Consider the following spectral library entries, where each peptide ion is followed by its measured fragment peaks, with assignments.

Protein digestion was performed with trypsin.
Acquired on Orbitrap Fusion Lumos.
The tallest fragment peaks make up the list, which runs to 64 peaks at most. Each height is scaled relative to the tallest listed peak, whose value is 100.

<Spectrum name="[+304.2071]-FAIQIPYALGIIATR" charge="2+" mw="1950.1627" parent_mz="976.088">
<mz>175.118 226.818 230.169 230.482 243.386 261.122 305.213 332.159 347.203 424.289 439.277 452.281 474.270 495.322 502.263 523.318 552.368 604.853 608.406 615.345 630.391 636.401 699.881 728.427 736.470 743.479 745.406 764.459 814.511 849.548 856.483 868.688 877.543 899.243 936.542 1074.626 1155.655 1187.706 1298.741 1315.769 1428.845 1499.885 1621.578 1646.960 1721.992 1773.012 1790.024 1794.029 1796.043</mz>
<intensity>5 58 4 3 4 4 11 5 6 17 4 43 4 6 7 47 4 8 8 8 8 40 4 4 4 4 3 71 6 5 4 4 53 3 4 100 5 25 8 36 22 36 4 9 7 7 69 33 62</intensity>
<ann>"y1" "" "" "" "" "int. PY" "cleaved tag" "int. PYA" "y3" "a1" "" "b1" "" "a2" "int. QIPY" "b2" "" "" "a3" "int. PYALGI" "y6" "b3" "" "" "" "y7" "" "b4" "y8" "a5" "" "" "b5" "" "" "y10" "" "y11" "y12-NH3" "y12" "y13" "y14" "" "" "" "" "" "" ""</ann>
</Spectrum>
Match confidence: very strong

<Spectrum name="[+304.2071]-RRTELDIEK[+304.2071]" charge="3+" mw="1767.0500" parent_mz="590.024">
<mz>226.826 230.170 233.180 255.145 272.171 290.184 305.214 318.217 381.252 388.289 424.257 433.275 438.764 451.318 461.314 477.299 480.801 489.311 529.798 538.312 584.019 584.348 600.359 604.363 606.377 659.374 661.384 668.381 693.445 759.931 768.448 782.451 782.948 786.940 794.949 795.451 798.463 803.458 803.962 806.451 806.956 807.469 817.962 818.463 914.477 915.475 1006.521 1017.554 1018.542 1021.550 1023.565 1058.590 1075.615 1106.635 1300.721 1317.749 1335.757 1428.749 1430.753 1444.746 1445.761 1446.751 1456.772 1458.754</mz>
<intensity>11 3 6 3 2 3 5 4 20 5 6 3 8 9 3 3 3 5 18 72 12 53 7 5 4 14 7 27 19 7 12 6 8 8 6 46 8 11 100 9 15 18 7 8 2 2 7 3 3 3 3 7 6 3 2 2 3 6 4 4 5 6 4 3</intensity>
<ann>"" "" "" "" "" "" "cleaved tag" "" "" "" "b4^2+" "" "" "y1" "b1" "" "b5^2+" "" "b6-NH3^2+" "b6^2+" "p-H2O^3+" "p-NH3^3+" "" "" "" "b8^2+" "" "" "y3" "" "" "" "" "" "" "" "" "" "" "" "" "" "" "" "" "" "" "" "" "" "" "b6-NH3" "b6" "" "b8-NH3" "b8" "" "" "" "" "" "" "" ""</ann>
</Spectrum>
Match confidence: strong

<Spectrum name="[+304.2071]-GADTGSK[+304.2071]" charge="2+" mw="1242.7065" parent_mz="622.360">
<mz>226.822 230.032 230.170 233.179 291.178 305.214 348.256 362.236 363.416 376.251 388.289 392.247 433.272 451.320 467.977 477.055 506.290 521.288 522.356 538.352 548.301 568.540 590.329 594.344 595.375 605.853 609.388 613.356 617.323 634.349 635.332 649.350 696.421 704.354 706.372 722.363 738.432 745.399 747.397 765.407 775.385 778.370 793.397 811.426 857.424 859.434 868.465 882.487 921.507 939.505 953.467 993.529 996.543 1014.546 1064.565 1065.562 1068.571 1082.579 1086.584 1088.596 1111.561 1114.581 1117.587 1232.185</mz>
<intensity>27 2 20 16 6 23 8 4 2 17 9 2 4 24 2 3 14 5 12 5 27 2 6 5 8 10 17 34 3 6 16 7 23 5 6 12 8 3 3 3 5 3 19 8 5 3 11 5 3 15 5 7 5 14 17 31 34 100 98 53 3 3 2 2</intensity>
<ann>"" "" "" "" "" "cleaved tag" "" "b1" "" "" "" "" "b2" "y1" "" "" "" "" "" "y2" "b3" "" "" "" "y3" "" "" "p-H2O^2+" "" "" "" "b4" "y4" "" "b5" "" "" "" "" "a6" "b6-H2O" "" "b6" "" "" "" "" "y6" "" "" "" "" "" "" "" "" "" "" "" "" "" "" "" ""</ann>
</Spectrum>
Match confidence: very strong

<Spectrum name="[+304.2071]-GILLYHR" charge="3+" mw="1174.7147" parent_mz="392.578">
<mz>110.071 136.075 149.023 175.119 226.817 238.124 252.145 273.134 277.140 278.124 284.102 294.166 294.666 295.150 301.129 305.214 312.177 324.188 334.240 361.232 362.236 379.263 414.214 440.203 447.325 458.214 474.312 475.241 475.319 508.341 560.409 571.298 587.403 588.323 588.403 673.487 701.407 701.488 711.389 745.283 1156.025</mz>
<intensity>7 11 13 25 7 5 6 3 2 3 3 3 4 11 10 7 23 2 3 4 71 2 2 3 32 6 3 69 100 3 7 5 3 51 40 1 13 4 1 1 1</intensity>
<ann>"imm H" "imm Y" "" "y1" "" "y3^2+" "" "int. YH-CO" "" "" "" "y2-H2O" "y4^2+" "y2-NH3" "int. YH" "cleaved tag" "y2" "" "a1" "" "b1" "" "int. LYH" "" "a2" "y3-NH3" "" "y3" "b2" "" "a3" "y4-NH3" "" "y4" "b3" "a4" "y5" "b4" "" "" ""</ann>
</Spectrum>
Match confidence: very strong

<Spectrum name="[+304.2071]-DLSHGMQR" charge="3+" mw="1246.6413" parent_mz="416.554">
<mz>110.071 187.144 215.139 215.151 226.820 235.083 239.609 268.140 274.188 274.690 286.152 286.176 303.177 305.214 310.209 314.653 332.381 346.975 354.157 382.150 388.289 407.724 420.242 434.219 434.258 450.317 451.320 491.240 505.333 533.325 543.766 545.759 547.370 548.372 566.997 592.362 598.388 602.346 618.406 620.358 628.298 650.363 715.332 745.365 828.414 912.087 1095.015 1156.027 1241.745</mz>
<intensity>50 100 79 6 43 35 4 5 62 74 5 13 7 10 5 29 4 14 12 4 10 10 48 10 14 41 75 88 5 26 5 4 64 84 4 8 14 11 17 35 20 5 15 6 10 4 5 6 4</intensity>
<ann>"imm H" "" "" "" "" "" "" "" "" "" "y2-NH3" "" "y2" "cleaved tag" "" "y5^2+" "" "" "" "" "" "b5^2+" "b1" "y3" "" "" "" "y4" "a2" "b2" "" "" "" "" "" "a3" "" "b3-H2O" "" "b3" "y5" "" "y6" "" "y7" "" "" "" ""</ann>
</Spectrum>
Match confidence: very strong